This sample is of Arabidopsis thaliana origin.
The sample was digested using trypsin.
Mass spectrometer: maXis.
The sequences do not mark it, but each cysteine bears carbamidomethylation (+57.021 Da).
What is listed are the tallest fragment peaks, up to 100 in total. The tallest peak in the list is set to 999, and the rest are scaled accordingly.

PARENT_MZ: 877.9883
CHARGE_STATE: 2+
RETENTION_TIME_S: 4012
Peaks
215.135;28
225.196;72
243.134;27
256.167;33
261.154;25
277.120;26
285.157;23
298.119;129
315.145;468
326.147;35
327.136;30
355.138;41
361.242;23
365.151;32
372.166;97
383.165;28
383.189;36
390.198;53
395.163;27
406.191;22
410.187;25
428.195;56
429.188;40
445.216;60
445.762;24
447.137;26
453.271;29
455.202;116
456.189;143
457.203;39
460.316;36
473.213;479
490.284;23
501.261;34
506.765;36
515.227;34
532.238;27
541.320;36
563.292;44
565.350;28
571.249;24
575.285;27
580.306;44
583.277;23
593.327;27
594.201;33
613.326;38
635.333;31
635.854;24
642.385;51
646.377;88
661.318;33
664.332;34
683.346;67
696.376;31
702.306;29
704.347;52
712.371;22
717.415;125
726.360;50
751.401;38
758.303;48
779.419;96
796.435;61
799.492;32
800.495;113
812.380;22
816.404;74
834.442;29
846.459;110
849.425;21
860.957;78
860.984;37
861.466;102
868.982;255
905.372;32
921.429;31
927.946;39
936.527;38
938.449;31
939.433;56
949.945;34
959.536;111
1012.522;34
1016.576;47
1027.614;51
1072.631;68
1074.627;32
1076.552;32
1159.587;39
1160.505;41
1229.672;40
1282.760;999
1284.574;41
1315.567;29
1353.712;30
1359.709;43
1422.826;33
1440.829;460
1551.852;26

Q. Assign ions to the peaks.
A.
- y(4), 460.32
- y(6), 646.38
- y(7), 717.42
- y(8), 846.46
- y(9), 959.54
- y(10), 1072.63
- y(12), 1282.76
- y(14), 1440.83
- b(2), 315.15
- b(3), 372.17
- b(4), 473.21
- b(6), 683.35
- b(7), 796.44
- y(14)-H2O, 1422.83
- y(15)-NH3, 1551.85
- b(2)-NH3, 298.12
- b(3)-NH3, 355.14
- b(4)-H2O, 455.20
- b(4)-NH3, 456.19
- a(4), 445.22
- p-H2O(2+), 868.98
- internal LE, 243.13

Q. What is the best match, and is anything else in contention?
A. WQGTPLLLEAGELISK
Reliability: 99%

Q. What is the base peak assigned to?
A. The peak at m/z 1282.760 is assigned to y(12), which represents the last 12 residues (PLLLEAGELISK), charge 1+.

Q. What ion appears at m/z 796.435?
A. For m/z 796.435, the assignment is b(7): the first 7 residues (WQGTPLL), charge 1+.